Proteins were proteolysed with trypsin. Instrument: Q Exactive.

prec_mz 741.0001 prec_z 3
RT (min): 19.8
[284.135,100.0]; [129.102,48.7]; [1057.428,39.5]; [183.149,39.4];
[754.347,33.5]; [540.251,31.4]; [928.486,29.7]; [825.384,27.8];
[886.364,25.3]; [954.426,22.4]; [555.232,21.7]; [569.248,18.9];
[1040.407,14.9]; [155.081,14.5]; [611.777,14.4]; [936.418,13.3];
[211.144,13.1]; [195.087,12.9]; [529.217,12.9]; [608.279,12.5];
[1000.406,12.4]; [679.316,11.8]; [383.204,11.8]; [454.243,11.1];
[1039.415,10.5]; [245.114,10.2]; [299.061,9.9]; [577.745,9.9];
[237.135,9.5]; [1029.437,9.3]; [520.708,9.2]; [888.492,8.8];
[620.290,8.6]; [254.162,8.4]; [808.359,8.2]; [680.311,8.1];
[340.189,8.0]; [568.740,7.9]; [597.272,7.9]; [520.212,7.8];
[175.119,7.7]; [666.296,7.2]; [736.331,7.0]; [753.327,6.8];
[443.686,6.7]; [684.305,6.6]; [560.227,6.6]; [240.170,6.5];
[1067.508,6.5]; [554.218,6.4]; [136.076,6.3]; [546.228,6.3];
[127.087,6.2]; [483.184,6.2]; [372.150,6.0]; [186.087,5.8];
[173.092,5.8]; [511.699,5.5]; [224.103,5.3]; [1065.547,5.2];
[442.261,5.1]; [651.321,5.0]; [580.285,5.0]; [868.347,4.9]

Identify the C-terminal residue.
It is alanine (A).

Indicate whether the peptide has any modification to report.
No, none.

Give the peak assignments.
* 284.14 = y3
* 383.20 = y4
* 454.24 = y5
* 754.35 = y8
* 825.38 = y9
* 954.43 = y10
* 1067.51 = y11
* 254.16 = b2
* 540.25 = b5
* 597.27 = b6
* 684.31 = b7
* 886.36 = b9
* 443.69 = b9 2+
* 1000.41 = b10
* 1057.43 = b11
* 529.22 = b11 2+
* 577.75 = b12 2+
* 679.32 = y7-H2O
* 736.33 = y8-H2O
* 808.36 = y9-NH3
* 936.42 = y10-H2O
* 237.14 = b2-NH3
* 666.30 = b7-H2O
* 753.33 = b8-H2O
* 868.35 = b9-H2O
* 1039.42 = b11-H2O
* 1040.41 = b11-NH3
* 520.21 = b11-H2O 2+
* 520.71 = b11-NH3 2+
* 568.74 = b12-H2O 2+
* 1029.44 = a11
* 127.09 = int(GP-CO)
* 155.08 = int(GP)
* 183.15 = int(PI-CO)
* 186.09 = int(GQ)
* 195.09 = int(HG)
* 211.14 = int(PI)
* 340.19 = int(PIE)
* 372.15 = int(AGQD)

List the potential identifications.
PRNGDGSSDNGPIEAGQDAVHGA (very strong)

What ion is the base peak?
Identity of m/z 284.135: y3 - the last 3 residues (HGA), charge 1+.

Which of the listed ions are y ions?
y3, y4, y5, y8, y9, y10 and y11.